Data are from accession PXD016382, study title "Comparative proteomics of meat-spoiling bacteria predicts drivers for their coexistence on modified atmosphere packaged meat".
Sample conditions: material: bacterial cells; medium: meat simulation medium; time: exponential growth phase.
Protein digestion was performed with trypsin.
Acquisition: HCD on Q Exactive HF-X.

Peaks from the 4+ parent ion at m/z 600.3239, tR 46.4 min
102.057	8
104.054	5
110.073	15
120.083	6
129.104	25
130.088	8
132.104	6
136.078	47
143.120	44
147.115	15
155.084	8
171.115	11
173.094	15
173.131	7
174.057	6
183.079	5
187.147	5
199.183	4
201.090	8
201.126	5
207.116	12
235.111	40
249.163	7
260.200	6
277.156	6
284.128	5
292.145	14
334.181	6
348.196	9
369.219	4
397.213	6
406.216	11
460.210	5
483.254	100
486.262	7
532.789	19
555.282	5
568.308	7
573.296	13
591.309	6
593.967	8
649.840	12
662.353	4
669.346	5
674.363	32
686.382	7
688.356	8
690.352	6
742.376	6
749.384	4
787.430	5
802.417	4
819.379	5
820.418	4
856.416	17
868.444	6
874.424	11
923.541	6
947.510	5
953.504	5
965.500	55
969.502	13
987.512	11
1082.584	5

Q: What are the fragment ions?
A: 102.057: a1, 104.054: imm. M, 110.073: imm. H, 129.104: y1-H2O, 130.088: y1-NH3, 136.078: imm. Y, 143.120: int AV-CO, 147.115: y1, 155.084: int PG, 171.115: int AV, 173.094: a2, 173.131: int IS-CO, 183.079: b2-H2O, 201.090: b2, 201.126: int IS, 207.116: int YA-CO, 235.111: int YA, 249.163: int IY-CO, 277.156: int IY, 284.128: b3-H2O, 292.145: int PGH, 334.181: int YAV, 348.196: int IYA, 397.213: b4-H2O, 406.216: y7++, 460.210: int SKED, 483.254: y9++, 486.262: int KEDI, 532.789: y10++, 568.308: y11++, 649.840: y12++, 674.363: y6, 742.376: b7-NH3, 856.416: b8-H2O, 868.444: y8, 874.424: b8, 965.500: y9, 969.502: b9-H2O, 987.512: b9, 1082.584: b10-H2O

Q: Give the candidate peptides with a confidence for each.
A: EATISKEDIIYAVPGHPMVAEK
Probability correct: 99%

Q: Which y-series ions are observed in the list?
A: y1, y6, y7, y8, y9, y10, y11 and y12.

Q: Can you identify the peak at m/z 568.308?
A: The peak at m/z 568.308 comes from y11++, that is, the last 11 residues (AVPGHPMVAEK), charge 2+.